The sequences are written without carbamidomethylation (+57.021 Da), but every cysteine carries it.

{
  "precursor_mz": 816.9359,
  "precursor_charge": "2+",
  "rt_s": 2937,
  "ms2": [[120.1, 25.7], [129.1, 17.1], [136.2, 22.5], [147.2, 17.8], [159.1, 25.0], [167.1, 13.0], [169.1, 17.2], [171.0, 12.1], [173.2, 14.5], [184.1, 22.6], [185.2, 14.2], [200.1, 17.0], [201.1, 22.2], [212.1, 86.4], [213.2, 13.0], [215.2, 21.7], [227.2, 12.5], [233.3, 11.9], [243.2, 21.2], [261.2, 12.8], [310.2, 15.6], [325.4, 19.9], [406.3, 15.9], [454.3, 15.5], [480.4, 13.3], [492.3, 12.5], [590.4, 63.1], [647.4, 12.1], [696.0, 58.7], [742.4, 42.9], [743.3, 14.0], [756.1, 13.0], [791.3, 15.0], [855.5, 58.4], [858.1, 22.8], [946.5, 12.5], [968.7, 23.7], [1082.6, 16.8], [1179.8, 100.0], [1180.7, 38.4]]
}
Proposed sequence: LEPNPNIIFDFSVK
Probability correct: 0.99
Calculated monoisotopic mass: 1631.8559 Da; Matched intensity: 56%; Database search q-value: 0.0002
Assigned peaks: 147.2 is y(1), 480.4 is y(4), 742.4 is y(6), 855.5 is y(7), 968.7 is y(8), 1082.6 is y(9), 1179.8 is y(10), 590.4 is y(10)²⁺, 696.0 is y(12)²⁺, 243.2 is b(2), 454.3 is b(4), 129.1 is y(1)-H2O, 647.4 is b(6)-H2O, 215.2 is a(2), 120.1 is F immonium, 743.3 is y(6) 13C, 1180.7 is y(10) 13C

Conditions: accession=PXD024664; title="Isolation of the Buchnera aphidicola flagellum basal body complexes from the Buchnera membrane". Source species: Buchnera aphidicola str. APS (Acyrthosiphon pisum). Buchnera cells isolated from pea aphids, lysed (lysozyme, EDTA, Triton, DNase), pH 10, 5000g spins, 30,000g pellet in TET buffer; SDS-PAGE bands excised; C18 nanoLC-MS/MS on Orbitrap Fusion, HCD; SEQUEST/Proteome Discoverer. Experimental condition: strain: APS (symbiont of Acyrthosiphon pisum); material: Buchnera cells isolated from pea aphids; host: Acyrthosiphon pisum line LSR1, 4th instar. Digestion enzyme: trypsin. Run on Orbitrap Fusion. Fragment m/z values are accurate only to about 0.5.